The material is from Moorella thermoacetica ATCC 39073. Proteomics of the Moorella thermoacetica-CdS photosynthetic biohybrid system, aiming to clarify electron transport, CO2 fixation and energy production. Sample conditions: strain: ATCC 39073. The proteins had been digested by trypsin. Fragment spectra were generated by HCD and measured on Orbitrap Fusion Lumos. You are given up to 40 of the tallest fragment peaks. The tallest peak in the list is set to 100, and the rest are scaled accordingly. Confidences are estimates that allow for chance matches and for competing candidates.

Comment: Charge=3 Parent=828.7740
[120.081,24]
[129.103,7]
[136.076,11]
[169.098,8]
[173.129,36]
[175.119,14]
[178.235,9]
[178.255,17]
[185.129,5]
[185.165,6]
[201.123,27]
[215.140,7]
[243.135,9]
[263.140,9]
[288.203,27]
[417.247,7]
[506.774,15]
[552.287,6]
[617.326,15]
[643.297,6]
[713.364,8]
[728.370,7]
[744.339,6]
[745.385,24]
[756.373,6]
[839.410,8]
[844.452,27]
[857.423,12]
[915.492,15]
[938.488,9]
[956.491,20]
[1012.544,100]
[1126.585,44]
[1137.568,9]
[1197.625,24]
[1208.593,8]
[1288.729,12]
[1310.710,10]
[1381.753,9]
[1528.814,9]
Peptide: TVLEEGDLVFALANPAVQAELER
Confidence: confident
Chemical formula: C110H178N28O37
Calculated mass: 2483.2908 Da
Precursor mass error: +3.8 ppm
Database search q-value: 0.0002
Precursor neutral mass: 2483.300 Da
Residues the ladder does not order: T1-V2, L3-D7, A19-E20, L21-E22
Peaks accounted for:
120.081: Imm-F
169.098: int(PA)
173.129: a2
175.119: y1
185.129: int(AL)
201.123: b2
215.140: int(LE-CO)
243.135: int(LE)
417.247: y3
506.774: y9^2+
617.326: y5
744.339: b7
745.385: y6
839.410: b8-H2O
844.452: y7
857.423: b8
915.492: y8
938.488: b9-H2O
956.491: b9
1012.544: y9
1126.585: y10
1197.625: y11
1310.710: y12
1381.753: y13
1528.814: y14